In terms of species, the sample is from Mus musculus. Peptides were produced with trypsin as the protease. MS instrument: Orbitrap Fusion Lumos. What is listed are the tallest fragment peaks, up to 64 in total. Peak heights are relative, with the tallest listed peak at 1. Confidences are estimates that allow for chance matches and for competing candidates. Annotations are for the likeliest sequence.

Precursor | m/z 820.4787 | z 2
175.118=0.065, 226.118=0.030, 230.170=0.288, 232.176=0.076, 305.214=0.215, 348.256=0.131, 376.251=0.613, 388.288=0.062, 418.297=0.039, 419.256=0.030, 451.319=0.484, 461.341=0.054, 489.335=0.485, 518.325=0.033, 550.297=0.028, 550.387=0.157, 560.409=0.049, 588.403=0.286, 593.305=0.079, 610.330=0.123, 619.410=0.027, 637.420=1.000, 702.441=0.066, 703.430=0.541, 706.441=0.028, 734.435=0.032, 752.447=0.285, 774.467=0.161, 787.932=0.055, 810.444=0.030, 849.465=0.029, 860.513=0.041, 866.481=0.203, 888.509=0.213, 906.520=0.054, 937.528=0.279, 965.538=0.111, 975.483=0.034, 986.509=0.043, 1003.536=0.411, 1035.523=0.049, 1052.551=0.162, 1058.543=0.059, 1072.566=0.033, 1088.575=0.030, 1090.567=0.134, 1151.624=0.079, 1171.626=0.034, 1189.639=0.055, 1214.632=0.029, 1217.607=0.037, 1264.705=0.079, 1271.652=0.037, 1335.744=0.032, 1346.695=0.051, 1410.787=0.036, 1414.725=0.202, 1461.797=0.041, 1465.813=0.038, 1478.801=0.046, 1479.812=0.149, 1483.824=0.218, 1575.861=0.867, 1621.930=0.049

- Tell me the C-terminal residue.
  Lysine [K].

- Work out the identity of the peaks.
  451.319 is y1 +K[TMTpro], 550.387 is y2 +V, 637.420 is y3 +S, 752.447 is y4 +N[Deamidated], 937.528 is y6 +AN, 1052.551 is y7 +D, 1151.624 is y8 +V, 1264.705 is y9 +L, 376.251 is b1 +[TMTpro]-A, 489.335 is b2 +L, 588.403 is b3 +V, 703.430 is b4 +D, 774.467 is b5 +A, 888.509 is b6 +N, 1003.536 is b7 +N[Deamidated], 1090.567 is b8 +S, 1189.639 is b9 +V, 619.410 is y3-H2O, 734.435 is y4-H2O, 849.465 is y5-NH3, 1035.523 is y7-NH3, 986.509 is b7-NH3, 1072.566 is b8-H2O, 1171.626 is b9-H2O, 348.256 is a1, 461.341 is a2, 560.409 is a3, 860.513 is a6, 305.214 is whole tag

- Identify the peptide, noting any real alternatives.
  1. [TMTpro]-ALVDANN[Deamidated]SVK[TMTpro], 0.99

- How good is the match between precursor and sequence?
  Calc. m/z 820.4792, error -0.6 ppm.

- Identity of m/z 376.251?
  The annotation at m/z 376.251 is b1, which stands for the first residue (A), charge 1+.

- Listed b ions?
  b1, b2, b3, b4, b5, b6, b7, b8 and b9.

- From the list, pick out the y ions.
  y1, y2, y3, y4, y6, y7, y8 and y9.